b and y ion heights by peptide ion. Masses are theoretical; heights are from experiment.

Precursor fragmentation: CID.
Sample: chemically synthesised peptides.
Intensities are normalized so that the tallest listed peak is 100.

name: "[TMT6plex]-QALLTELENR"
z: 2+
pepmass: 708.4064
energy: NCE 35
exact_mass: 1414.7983
mass_to_charge: [289.162,330.669,358.229,418.204,429.266,531.289,542.350,655.434,660.331,756.482,761.379,874.463,885.524,987.547,998.608,1058.584,1127.651,1241.694]
intensity: [66,18,51,4,44,75,64,56,13,26,34,52,83,39,30,75,100,19]
label: ["y2","y5^2","b1","y3","b2","y4","b3","b4","y5","b5","y6","y7","b6","y8","b7","y9","b8","b9"]

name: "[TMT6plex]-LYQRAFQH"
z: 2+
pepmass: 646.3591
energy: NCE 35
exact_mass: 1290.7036
mass_to_charge: [251.624,284.135,343.254,395.742,431.204,475.236,502.241,504.795,506.318,568.824,634.376,658.342,786.401,790.477,861.514,949.464,1008.583,1136.641]
intensity: [1,2,38,24,19,4,15,32,27,92,19,10,19,17,11,70,28,100]
label: ["y4^2","y2","b1","b4^2","y3","y7^2","y4","b6^2","b2","b7^2","b3","y5","y6","b4","b5","y7","b6","b7"]

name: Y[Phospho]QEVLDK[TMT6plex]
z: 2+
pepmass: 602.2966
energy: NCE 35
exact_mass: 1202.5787
mass_to_charge: [352.231,372.096,376.276,416.753,480.782,491.303,501.138,703.455,713.291,828.318,832.498,960.556]
intensity: [7,62,100,5,5,76,34,57,41,15,38,2]
label: ["y4^2","b2","y1","y5^2","y6^2","y2","b3","y4","b5","b6","y5","y6"]

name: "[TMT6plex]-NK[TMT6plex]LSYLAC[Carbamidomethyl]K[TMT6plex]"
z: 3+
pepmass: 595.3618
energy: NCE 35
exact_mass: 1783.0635
mass_to_charge: [351.239,376.276,407.781,451.297,532.829,536.306,607.344,624.889,720.428,814.555]
intensity: [8,17,8,42,75,33,33,33,25,100]
label: ["b2^2","y1","b3^2","b4^2","b5^2","y2","y3","b7^2","y4","b3"]